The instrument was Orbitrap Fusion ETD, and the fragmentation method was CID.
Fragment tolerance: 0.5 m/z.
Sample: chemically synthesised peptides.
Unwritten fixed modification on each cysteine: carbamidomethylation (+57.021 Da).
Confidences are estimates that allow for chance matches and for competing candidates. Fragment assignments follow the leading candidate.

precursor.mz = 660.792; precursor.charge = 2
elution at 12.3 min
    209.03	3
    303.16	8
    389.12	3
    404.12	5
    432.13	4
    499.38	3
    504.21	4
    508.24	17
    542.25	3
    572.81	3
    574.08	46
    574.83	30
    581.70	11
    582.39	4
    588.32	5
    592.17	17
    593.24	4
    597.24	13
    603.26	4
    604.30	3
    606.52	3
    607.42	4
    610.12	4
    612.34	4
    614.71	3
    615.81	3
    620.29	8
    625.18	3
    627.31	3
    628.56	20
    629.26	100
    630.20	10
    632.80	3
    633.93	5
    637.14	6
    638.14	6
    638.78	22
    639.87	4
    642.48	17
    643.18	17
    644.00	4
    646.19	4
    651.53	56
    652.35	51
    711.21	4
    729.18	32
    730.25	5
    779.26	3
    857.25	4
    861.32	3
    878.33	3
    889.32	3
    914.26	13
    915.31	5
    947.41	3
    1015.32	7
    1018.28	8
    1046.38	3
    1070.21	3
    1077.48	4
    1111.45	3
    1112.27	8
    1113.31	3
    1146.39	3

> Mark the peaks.
y2	303.16
b4-H2O	389.12
y3	432.13
y8(2+)	508.24
y9(2+)	581.70
y4 or b6	592.17
y10(2+)	610.12
prec-H2O(2+)	651.53
y5	729.18
y5 isotope	730.25
y6	857.25
b8	889.32
y7	914.26
y7 isotope	915.31
y8	1015.32
b9	1018.28
b10	1146.39

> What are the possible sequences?
TGFTGQHCEQR
Chance of being right: 0.99

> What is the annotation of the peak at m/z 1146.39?
mz=1146.39; ion=b10; description=the first 10 residues (TGFTGQHCEQ), charge 1+